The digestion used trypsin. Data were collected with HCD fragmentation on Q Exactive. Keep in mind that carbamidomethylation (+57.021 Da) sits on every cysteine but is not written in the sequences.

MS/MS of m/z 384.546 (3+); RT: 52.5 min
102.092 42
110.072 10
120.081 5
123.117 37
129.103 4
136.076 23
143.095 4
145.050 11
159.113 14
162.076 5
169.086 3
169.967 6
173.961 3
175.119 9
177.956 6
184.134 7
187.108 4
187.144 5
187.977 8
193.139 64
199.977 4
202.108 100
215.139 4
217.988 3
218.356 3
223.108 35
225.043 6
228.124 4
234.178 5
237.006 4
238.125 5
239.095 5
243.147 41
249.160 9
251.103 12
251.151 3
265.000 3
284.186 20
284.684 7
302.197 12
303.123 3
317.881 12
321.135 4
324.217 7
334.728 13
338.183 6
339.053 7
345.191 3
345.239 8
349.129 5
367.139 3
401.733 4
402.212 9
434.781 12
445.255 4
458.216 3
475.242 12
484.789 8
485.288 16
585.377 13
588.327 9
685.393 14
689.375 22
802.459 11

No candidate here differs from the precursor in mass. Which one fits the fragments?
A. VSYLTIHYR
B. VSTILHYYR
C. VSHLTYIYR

A, VSYLTIHYR. b and y ions matched to peaks: 10 for A, 3 for B and 3 for C.

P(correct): 99%
Labelled peaks: {"110.072": "immonium H", "136.076": "immonium Y", "159.113": "a2", "175.119": "y1", "187.108": "b2", "238.125": "y3^2", "338.183": "y2", "345.191": "y5^2", "401.733": "y6^2", "458.216": "y3-NH3", "475.242": "y3", "588.327": "y4", "689.375": "y5", "802.459": "y6"}